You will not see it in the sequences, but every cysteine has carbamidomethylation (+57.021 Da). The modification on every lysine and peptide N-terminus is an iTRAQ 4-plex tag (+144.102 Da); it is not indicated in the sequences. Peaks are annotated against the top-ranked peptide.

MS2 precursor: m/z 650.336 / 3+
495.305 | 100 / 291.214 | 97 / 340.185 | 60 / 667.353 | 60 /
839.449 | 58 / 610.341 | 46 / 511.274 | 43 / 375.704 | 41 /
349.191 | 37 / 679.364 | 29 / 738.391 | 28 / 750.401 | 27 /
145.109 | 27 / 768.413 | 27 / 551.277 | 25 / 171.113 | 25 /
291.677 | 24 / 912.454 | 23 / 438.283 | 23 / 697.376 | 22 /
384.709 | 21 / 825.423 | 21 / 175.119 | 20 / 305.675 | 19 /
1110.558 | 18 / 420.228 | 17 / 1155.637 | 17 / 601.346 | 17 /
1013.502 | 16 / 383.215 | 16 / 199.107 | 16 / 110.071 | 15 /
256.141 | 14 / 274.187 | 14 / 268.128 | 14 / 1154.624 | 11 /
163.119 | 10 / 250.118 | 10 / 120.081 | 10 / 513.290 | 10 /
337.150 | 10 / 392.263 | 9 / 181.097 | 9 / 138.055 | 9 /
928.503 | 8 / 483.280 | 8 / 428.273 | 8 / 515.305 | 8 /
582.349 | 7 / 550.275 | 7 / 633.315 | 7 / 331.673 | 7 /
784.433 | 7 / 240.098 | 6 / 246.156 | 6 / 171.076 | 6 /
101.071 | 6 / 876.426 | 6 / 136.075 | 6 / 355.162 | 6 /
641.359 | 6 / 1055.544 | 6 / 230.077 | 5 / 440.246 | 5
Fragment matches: y_1 = 291.21, y_2 = 438.28, y_3 = 495.31, y_5 = 667.35, y_6 = 738.39, y_7 = 825.42, y_8 = 912.45, y_9 = 1013.50, y_10 = 1110.56, b_1 = 246.16, b_2 = 383.22, b_3 = 511.27, b_3^2+ = 256.14, b_4 = 610.34, b_4^2+ = 305.68, b_5 = 697.38, b_5^2+ = 349.19, b_6 = 768.41, b_6^2+ = 384.71, b_7 = 839.45, b_7^2+ = 420.23, y_1-17 = 274.19, b_5-18 = 679.36, b_5-18^2+ = 340.19, b_6-18 = 750.40, b_6-18^2+ = 375.70, b_12-17^2+ = 633.32, a_3 = 483.28, a_4 = 582.35, int. PT-28 = 171.11, int. PT-18 = 181.10, int. PT = 199.11, int. GDG = 230.08, imm(Q) = 101.07, imm(H) = 110.07, imm(F) = 120.08, tag ion = 145.11
Top candidate: THQVSAAPTSSAGDGFK
Conf.: 99%
Modifications: only the fixed ones; Molecular formula: C78[13C]6H133N23[15N]2O28; Bonds covered: 15 of 16; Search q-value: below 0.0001; From protein: Sterol carrier protein 2 (Scp2, P32020); Protein positions: 416-432; Measured neutral mass: 1947.986 Da; Residues whose order the peaks leave open: G13-D14

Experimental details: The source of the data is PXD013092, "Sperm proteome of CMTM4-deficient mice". The material is from Mus musculus. Recorded for this sample: material: sperm; itraq mix: Cmtm4 knockout and wild type. The enzyme used for digestion was trypsin. Mass spectrometer: Q Exactive.